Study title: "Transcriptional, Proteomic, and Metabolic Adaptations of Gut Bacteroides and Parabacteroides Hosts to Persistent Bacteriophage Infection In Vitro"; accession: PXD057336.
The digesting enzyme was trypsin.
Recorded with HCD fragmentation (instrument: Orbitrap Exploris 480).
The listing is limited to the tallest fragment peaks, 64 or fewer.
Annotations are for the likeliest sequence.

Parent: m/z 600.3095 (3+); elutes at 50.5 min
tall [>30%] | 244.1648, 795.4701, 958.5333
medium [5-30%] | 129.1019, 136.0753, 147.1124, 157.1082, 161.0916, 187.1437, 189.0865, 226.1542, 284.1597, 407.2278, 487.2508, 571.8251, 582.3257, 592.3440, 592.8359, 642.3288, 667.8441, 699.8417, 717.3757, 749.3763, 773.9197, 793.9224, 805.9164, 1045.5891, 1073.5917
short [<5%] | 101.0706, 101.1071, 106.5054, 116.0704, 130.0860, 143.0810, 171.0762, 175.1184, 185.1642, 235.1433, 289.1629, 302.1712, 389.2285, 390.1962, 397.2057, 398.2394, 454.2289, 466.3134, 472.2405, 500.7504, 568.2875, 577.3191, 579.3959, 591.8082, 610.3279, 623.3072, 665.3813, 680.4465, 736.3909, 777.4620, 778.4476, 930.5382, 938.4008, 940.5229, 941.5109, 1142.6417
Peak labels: imm. K = 101.1071 | y1-H2O = 157.1082 | a2 = 161.0916 | b2-H2O = 171.0762 | y1 = 175.1184 | b2 = 189.0865 | b3-H2O = 284.1597 | b3 = 302.1712 | y10^2 = 591.8082 | y11-CH4SO^2 = 610.3279 | y11^2 = 642.3288 | y12-CH4SO^2 = 667.8441 | y12^2 = 699.8417 | y13-CH4SO^2 = 717.3757 | y13^2 = 749.3763 | y14-CH4SO^2 = 773.9197 | y14^2 = 805.9164
Rank 1: STLVDTAGRVDKFM[Oxidation]SR [probable]
Explained intensity: 21%
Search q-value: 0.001
Order not fixed by the main ion series: S1-T2, A7-S15